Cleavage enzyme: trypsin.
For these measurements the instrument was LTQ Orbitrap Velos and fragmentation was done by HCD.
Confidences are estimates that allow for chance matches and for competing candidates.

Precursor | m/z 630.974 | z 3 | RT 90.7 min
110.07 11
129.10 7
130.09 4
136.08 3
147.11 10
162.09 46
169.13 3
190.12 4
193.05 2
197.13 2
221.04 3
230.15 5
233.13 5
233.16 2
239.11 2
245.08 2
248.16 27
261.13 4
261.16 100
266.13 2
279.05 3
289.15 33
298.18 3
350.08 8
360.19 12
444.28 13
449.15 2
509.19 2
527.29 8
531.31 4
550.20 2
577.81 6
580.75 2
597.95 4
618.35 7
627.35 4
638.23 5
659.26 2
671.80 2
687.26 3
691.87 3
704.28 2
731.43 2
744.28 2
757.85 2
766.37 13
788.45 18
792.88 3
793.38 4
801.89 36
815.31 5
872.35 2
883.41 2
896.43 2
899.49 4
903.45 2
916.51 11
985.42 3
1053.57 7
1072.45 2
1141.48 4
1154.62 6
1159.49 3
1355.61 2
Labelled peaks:
147.11 → y1
248.16 → y2
444.28 → y4
531.31 → y5
618.35 → y6
731.43 → y7
788.45 → y8
916.51 → y9
1053.57 → y10
527.29 → y10++
1154.62 → y11
577.81 → y11++
627.35 → y12++
691.87 → y13++
766.37 → y14++
801.89 → y15++
883.41 → y16++
289.15 → b2
360.19 → b3
509.19 → b4
638.23 → b5
580.75 → b10++
129.10 → y1-H2O
130.09 → y1-NH3
230.15 → y2-H2O
899.49 → y9-NH3
757.85 → y14-NH3++
792.88 → y15-H2O++
793.38 → y15-NH3++
671.80 → b12-H2O++
261.16 → a2
169.13 → internal-PV-CO
193.05 → internal-AC[Methylthio]-CO
197.13 → internal-PV
221.04 → internal-AC[Methylthio]
239.11 → internal-TH
266.13 → internal-HQ
279.05 → internal-C[Methylthio]E
298.18 → internal-PVT
350.08 → internal-AC[Methylthio]E
449.15 → internal-AC[Methylthio]EV
110.07 → imm H
136.08 → imm Y
Top hit: [Delta:H(2)C(2)]-VYAC[Methylthio]EVTHQGLSSPVTK
Reliability: likely
Measured neutral mass: 1889.900 Da